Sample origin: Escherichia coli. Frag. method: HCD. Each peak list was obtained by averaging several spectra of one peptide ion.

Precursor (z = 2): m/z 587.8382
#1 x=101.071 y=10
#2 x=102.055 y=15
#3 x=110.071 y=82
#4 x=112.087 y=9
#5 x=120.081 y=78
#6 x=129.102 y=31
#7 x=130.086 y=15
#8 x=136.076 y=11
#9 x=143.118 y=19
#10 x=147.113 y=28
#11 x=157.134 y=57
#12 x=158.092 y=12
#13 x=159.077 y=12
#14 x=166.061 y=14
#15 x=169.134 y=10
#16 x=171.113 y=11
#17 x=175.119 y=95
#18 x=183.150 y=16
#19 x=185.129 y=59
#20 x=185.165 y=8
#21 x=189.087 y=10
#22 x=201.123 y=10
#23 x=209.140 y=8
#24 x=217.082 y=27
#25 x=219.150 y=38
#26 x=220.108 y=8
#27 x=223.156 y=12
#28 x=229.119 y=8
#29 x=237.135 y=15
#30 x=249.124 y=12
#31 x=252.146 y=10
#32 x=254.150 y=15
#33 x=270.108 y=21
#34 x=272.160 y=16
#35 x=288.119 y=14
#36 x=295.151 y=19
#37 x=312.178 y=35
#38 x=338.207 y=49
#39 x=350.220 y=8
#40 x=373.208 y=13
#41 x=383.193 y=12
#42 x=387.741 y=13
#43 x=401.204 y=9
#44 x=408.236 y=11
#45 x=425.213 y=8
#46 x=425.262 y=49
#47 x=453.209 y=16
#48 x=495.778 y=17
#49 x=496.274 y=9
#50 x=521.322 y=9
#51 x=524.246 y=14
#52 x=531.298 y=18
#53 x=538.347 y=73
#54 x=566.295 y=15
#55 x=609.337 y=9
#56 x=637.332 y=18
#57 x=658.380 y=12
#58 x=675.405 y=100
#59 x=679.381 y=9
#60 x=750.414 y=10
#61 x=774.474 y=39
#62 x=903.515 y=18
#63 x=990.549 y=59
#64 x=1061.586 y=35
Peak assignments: 175.119 [y1]; 312.178 [y2]; 425.262 [y3]; 538.347 [y4]; 675.405 [y5]; 338.207 [y5 2+]; 774.474 [y6]; 387.741 [y6 2+]; 903.515 [y7]; 990.549 [y8]; 495.778 [y8 2+]; 1061.586 [y9]; 531.298 [y9 2+]; 185.129 [b2]; 272.160 [b3]; 401.204 [b4]; 637.332 [b6]; 750.414 [b7]; 158.092 [y1-NH3]; 295.151 [y2-NH3]; 408.236 [y3-NH3]; 521.322 [y4-NH3]; 658.380 [y5-NH3]; 254.150 [b3-H2O]; 383.193 [b4-H2O]; 157.134 [a2]; 373.208 [a4]; 609.337 [a6]; 159.077 [AS internal]; 189.087 [SE-CO internal]; 201.123 [EV-CO internal]; 209.140 [VH-CO internal]; 217.082 [SE internal]; 229.119 [EV internal]; 237.135 [VH internal]; 270.108 [ASE-H2O internal]; 288.119 [ASE internal]; 350.220 [VHL internal]; 453.209 [SEVH internal]; 102.055 [Imm-E]; 110.071 [Imm-H]; 112.087 [Imm-R-NH3]; 496.274 [y8 2+ isotope]
Interpretation: IASEVHLIHR
Confidence: confident
PTMs: none
Matched intensity: 75%
Species: Escherichia coli
Order taken from the database: none